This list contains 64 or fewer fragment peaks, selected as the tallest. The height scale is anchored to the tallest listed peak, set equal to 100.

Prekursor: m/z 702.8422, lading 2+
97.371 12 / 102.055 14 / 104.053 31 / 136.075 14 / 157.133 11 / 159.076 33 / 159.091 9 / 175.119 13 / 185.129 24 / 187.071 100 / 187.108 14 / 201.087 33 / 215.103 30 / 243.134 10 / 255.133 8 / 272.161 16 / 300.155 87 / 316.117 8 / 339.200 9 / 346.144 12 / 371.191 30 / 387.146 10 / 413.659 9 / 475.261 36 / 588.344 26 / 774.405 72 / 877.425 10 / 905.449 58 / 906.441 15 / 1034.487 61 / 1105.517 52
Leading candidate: DALAEMADITAAGR, 99%
Modifications: none; Chemical formula: C57H97N17O22S; Mass error: -1.2 ppm; Share of listed intensity explained: 80%; Backbone bonds with an ion: 8 of 13; Organism: Escherichia coli; Observed mass: 1403.670 Da; Residues whose order the peaks leave open: D1-A2, A7-D8, T10-G13
Fragment annotation:
97.371 12 <none> / 102.055 14 <imm. E> / 104.053 31 <imm. M> / 136.075 14 <none> / 157.133 11 <internal AL-CO> / 159.076 33 <a2> / 159.091 9 <none> / 175.119 13 <y1> / 185.129 24 <internal AL> / 187.071 100 <b2> / 187.108 14 <none> / 201.087 33 <internal AE> / 215.103 30 <none> / 243.134 10 <none> / 255.133 8 <none> / 272.161 16 <a3> / 300.155 87 <b3> / 316.117 8 <none> / 339.200 9 <none> / 346.144 12 <none> / 371.191 30 <b4> / 387.146 10 <none> / 413.659 9 <none> / 475.261 36 <y5> / 588.344 26 <y6> / 774.405 72 <y8> / 877.425 10 <none> / 905.449 58 <y9> / 906.441 15 <none> / 1034.487 61 <y10> / 1105.517 52 <y11>

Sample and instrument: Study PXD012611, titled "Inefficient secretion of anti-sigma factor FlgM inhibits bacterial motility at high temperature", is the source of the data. Species sampled: Escherichia coli. Conditions of this sample: run type: fraction series; material: cells; pool: peptides of all growth temperatures (37°C and 42°C); extract: high pH reversed-phase peptide fraction. The sample was digested using trypsin. For these measurements the instrument was Q Exactive.